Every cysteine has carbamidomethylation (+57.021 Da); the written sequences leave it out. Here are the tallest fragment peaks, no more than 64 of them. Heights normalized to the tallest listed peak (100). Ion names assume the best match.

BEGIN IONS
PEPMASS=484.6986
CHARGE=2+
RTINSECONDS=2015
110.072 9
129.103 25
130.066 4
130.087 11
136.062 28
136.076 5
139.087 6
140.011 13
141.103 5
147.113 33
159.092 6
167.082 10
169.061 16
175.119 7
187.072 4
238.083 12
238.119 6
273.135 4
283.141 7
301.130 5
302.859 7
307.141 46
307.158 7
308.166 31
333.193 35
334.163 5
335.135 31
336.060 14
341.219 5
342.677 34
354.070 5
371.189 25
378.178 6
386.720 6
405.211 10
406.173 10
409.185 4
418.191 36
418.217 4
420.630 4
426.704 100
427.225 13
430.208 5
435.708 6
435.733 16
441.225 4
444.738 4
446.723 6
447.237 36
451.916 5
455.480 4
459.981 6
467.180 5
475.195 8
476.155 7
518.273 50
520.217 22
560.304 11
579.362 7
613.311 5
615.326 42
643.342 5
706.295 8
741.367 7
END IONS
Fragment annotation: 129.10: y1-H2O+; 130.09: y1-NH3+; 147.11: y1+; 159.09: W immonium; 169.06: b2-H2O+; 187.07: b2+; 283.14: int. PAN; 308.17: y5++; 333.19: y2+; 336.06: b3-H2O+; 342.68: y6-H3PO4++; 354.07: b3+; 371.19: y7-H3PO4++; 430.21: y3-NH3+; 435.71: precursor-H3PO4++; 447.24: y3+; 518.27: y4+; 615.33: y5+; 741.37: y7-H3PO4+
Match: EGS[Phospho]PANWK (0.99)
PTMs: phosphorylation on S3
Precursor mass error: +2.7 ppm
Protein: Actin-like protein 6A (ACTL6A, O96019)
Protein positions: 231-238
Organism: Homo sapiens
Residues whose order the peaks leave open: E1-G2

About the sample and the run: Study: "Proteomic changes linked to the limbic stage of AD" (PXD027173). The sample material stems from Homo sapiens. The sample: material: brain tissue, entorhinal cortex; clinical group: Alzheimer's disease (Braak stage III-IV); extract: Fe(III)-IMAC phosphopeptide enrichment. The proteins were cleaved with trypsin. MS2 spectra: HCD, acquired on Q Exactive HF.